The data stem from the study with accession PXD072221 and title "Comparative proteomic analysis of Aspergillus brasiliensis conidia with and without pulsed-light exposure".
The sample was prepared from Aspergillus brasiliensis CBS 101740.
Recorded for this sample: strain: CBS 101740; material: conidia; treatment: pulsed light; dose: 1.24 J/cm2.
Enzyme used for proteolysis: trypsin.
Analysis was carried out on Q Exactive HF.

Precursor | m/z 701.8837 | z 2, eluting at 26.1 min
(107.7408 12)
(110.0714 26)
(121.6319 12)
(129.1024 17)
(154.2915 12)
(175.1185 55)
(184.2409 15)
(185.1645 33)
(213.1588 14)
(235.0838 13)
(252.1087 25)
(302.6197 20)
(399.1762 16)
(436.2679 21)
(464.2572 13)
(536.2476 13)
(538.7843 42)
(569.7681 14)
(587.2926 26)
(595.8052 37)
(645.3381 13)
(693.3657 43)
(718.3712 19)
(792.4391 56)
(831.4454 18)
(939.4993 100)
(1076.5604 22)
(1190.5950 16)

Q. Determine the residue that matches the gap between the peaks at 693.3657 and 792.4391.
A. The spacing comes out at 99.0734. That corresponds to valine (V), residue mass 99.0684.

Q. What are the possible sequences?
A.
1. LVNHFVNEFKR | 99%

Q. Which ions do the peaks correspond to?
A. Imm-H at 110.0714, y1 at 175.1185, a2 at 185.1645, b2 at 213.1588, internal NH at 252.1087, internal NHF at 399.1762, a4 at 436.2679, b4 at 464.2572, y8 2+ at 538.7843, y9-NH3 2+ at 587.2926, y9 2+ at 595.8052, y10 2+ at 645.3381, y5 at 693.3657, y6 at 792.4391, y7 at 939.4993, y8 at 1076.5604, y9 at 1190.5950

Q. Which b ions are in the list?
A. b2 and b4.

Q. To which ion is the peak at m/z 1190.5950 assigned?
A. The signal at m/z 1190.5950 corresponds to y9, namely the last 9 residues (NHFVNEFKR), charge 1+.